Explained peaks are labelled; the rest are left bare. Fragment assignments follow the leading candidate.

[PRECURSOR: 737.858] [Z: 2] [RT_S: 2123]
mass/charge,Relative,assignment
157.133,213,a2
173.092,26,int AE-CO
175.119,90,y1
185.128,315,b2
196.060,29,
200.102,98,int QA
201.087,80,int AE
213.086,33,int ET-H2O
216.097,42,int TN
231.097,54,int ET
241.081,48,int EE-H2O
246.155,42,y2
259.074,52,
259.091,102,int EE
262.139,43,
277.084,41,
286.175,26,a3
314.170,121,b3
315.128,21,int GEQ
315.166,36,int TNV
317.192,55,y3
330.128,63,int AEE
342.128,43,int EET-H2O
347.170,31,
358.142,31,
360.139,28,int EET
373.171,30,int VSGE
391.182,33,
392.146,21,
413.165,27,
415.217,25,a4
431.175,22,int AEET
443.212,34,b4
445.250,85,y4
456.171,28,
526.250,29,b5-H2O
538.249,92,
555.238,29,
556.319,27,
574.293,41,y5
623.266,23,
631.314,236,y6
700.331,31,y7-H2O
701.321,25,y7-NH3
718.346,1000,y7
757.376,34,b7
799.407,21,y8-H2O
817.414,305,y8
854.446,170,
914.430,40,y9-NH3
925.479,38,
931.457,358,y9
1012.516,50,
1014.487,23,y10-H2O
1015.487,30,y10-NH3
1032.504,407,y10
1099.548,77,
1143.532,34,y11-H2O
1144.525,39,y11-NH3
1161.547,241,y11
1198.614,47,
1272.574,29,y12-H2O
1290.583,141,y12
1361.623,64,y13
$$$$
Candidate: LAEETNVSGEQAAR
Probability: 0.99
Modified residues: none | Explained intensity: 84% | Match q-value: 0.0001 | From protein: BSD domain-containing protein (AXG93_4170s1080, A0A176VM29) | Protein positions: 209-222 | Order taken from the database: none

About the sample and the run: Species sampled: Marchantia polymorpha. Digestion protease: trypsin. Mass spectrometer: Orbitrap Exploris 480. Fragmentation method: HCD.